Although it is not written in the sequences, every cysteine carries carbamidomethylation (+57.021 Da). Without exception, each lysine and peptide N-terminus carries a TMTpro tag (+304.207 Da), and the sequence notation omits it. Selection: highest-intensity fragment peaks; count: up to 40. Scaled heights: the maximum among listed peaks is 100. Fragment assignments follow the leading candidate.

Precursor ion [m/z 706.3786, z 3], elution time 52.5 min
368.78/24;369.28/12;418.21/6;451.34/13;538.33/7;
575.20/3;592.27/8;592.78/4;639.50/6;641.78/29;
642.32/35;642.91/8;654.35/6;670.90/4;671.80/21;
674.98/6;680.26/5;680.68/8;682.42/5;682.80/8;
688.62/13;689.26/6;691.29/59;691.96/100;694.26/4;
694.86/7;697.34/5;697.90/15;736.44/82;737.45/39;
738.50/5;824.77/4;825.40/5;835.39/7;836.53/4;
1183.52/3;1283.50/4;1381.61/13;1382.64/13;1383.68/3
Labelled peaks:
368.78: y4²⁺
418.21: y5²⁺
451.34: y1
538.33: y2
592.27: b10²⁺
639.50: y3
641.78: b11²⁺
682.42: b12-H2O²⁺
691.29: b12²⁺
736.44: y4
737.45: y4 isotope
835.39: y5
836.53: y5 isotope
1183.52: b10
1381.61: b12
1382.64: b12 isotope
Proposed sequence: DGGSSATSTDVVPTSK (confidence 0.90)
Precursor error: -0.2 ppm
Share of listed intensity explained: 52%
Protein match: Putative protease (KY5_3795, A0A291QBH1)
Neutral mass: 2116.114 Da

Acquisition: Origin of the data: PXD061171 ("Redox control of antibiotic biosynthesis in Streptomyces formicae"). This one is from Streptomyces formicae. Sample details: material: whole-cell biomass; medium: SFM agar; time: 5 days growth. Digestion was done with trypsin. Setup: Orbitrap Eclipse, CID. Fragment tolerance: 0.5 m/z.